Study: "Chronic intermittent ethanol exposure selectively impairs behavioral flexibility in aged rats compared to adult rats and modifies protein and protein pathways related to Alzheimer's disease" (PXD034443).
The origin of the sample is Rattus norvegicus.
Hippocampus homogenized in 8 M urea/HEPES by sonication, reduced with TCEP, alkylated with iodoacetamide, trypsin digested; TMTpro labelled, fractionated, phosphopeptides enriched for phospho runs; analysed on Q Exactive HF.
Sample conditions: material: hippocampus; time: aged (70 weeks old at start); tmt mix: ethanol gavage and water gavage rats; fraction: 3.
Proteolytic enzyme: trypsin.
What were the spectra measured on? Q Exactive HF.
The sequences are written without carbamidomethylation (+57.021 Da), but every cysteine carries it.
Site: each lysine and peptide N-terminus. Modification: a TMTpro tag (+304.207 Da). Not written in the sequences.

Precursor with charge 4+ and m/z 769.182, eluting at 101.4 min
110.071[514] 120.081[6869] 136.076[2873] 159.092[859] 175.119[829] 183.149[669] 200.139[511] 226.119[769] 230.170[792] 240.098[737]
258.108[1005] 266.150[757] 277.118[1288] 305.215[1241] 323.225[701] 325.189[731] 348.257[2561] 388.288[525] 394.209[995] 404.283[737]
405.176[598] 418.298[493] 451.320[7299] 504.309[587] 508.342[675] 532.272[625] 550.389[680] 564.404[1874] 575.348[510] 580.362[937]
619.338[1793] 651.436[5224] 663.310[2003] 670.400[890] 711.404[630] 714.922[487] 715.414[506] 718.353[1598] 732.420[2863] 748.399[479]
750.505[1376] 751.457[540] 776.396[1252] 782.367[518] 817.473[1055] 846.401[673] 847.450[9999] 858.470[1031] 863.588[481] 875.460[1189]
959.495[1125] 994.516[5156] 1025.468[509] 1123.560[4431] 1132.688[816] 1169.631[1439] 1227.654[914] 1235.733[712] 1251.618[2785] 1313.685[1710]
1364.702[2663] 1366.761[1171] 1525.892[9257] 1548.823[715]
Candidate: AQDLDFEQLLAPPAQGPDLVSLK (confidence 0.99)
Modified residues: only the fixed ones
Matched intensity: 68%
Bonds covered: 16 of 22
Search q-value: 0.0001
Measured neutral mass: 3072.699 Da
Interpreted peaks: 451.320 = y1+, 564.404 = y2+, 651.436 = y3+, 750.505 = y4+, 863.588 = y5+, 1132.688 = y8+, 714.922 = y11++, 1525.892 = y12+, 504.309 = b2+, 619.338 = b3+, 732.420 = b4+, 847.450 = b5+, 994.516 = b6+, 1123.560 = b7+, 1251.618 = b8+, 1364.702 = b9+, 1548.823 = b11+, 348.257 = a1+, 240.098 = internal EQ-H2O, 258.108 = internal EQ, 266.150 = internal APP, 277.118 = internal FE, 394.209 = internal PPAQ, 405.176 = internal FEQ, 120.081 = F immonium, 305.215 = cleaved tag